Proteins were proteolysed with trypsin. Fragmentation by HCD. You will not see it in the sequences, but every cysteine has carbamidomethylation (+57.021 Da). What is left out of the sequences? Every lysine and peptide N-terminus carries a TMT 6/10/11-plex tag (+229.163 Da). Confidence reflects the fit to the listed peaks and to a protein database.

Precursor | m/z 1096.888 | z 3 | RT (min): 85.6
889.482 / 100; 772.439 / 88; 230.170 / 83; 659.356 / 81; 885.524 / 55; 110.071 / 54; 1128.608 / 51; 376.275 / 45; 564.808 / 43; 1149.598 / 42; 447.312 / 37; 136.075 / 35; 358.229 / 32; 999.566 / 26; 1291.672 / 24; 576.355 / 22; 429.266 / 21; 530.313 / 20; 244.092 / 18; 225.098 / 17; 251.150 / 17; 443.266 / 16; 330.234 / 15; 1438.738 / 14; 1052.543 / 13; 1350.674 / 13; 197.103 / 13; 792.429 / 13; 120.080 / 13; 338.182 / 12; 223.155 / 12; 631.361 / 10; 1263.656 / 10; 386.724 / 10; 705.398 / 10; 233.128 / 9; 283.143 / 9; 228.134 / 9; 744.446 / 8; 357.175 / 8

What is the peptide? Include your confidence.
#1 QATEILNEYFYSHLSNPYPSEEAK (near certain)

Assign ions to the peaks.
110.071	imm(H)
120.080	imm(F)
136.075	imm(Y)
197.103	int SH-CO
223.155	int HL-CO
225.098	int SH
228.134	int LN
230.170	whole tag
244.092	int NE
251.150	int HL
330.234	a1
338.182	int SHL
357.175	int LNE
358.229	b1
376.275	y1
429.266	b2
447.312	y2
530.313	b3
576.355	y3
631.361	a4
659.356	b4
705.398	y4
744.446	a5
772.439	b5
792.429	y5
885.524	b6
889.482	y6
999.566	b7
1052.543	y7
1128.608	b8
1149.598	y8
1291.672	b9
1350.674	y10
1438.738	b10

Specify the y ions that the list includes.
y1, y2, y3, y4, y5, y6, y7, y8 and y10.